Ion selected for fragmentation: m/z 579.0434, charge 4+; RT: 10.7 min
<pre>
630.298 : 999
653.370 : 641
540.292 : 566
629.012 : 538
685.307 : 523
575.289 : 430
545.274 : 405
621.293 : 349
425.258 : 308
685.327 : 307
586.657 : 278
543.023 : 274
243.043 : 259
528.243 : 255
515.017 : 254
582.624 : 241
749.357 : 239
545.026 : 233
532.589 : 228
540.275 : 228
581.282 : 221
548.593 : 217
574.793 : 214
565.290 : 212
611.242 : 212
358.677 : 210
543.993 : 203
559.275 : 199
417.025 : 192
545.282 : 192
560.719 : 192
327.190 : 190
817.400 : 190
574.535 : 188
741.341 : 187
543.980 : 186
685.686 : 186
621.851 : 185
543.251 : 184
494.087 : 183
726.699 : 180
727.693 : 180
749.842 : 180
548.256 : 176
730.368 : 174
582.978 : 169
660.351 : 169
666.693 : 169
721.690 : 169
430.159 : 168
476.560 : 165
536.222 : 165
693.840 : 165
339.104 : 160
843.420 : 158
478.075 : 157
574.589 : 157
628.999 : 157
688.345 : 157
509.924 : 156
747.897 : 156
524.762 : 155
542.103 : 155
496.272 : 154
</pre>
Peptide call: GSNGDKRAPGDQGEKYIDLRH
Reliability: 0.90
Formula: C96H153N33O34 | Cleavages seen: 9 of 20 | Source protein: Cell surface glycoprotein MUC18 (Mcam, Q8R2Y2) | Protein positions: 628-648 | Observed mass: 2312.144 Da
Peaks accounted for: 630.298 (b18+++), 653.370 (y5), 540.292 (y4), 685.307 (b14++), 425.258 (y3), 543.023 (y19++++), 528.243 (b11++), 749.357 (b15++), 574.793 (precursor-NH3++++), 327.190 (y5++), 574.535 (precursor-H2O++++), 685.686 (y18+++), 430.159 (int(DQGE)), 509.924 (y13+++)

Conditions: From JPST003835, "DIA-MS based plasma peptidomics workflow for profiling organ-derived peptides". The sample analysed here came from Mus musculus. Experimental condition: material: liver; extract: endogenous peptide extract. A protease was not used on the sample before the peptides were measured. Acquisition was done on timsTOF HT.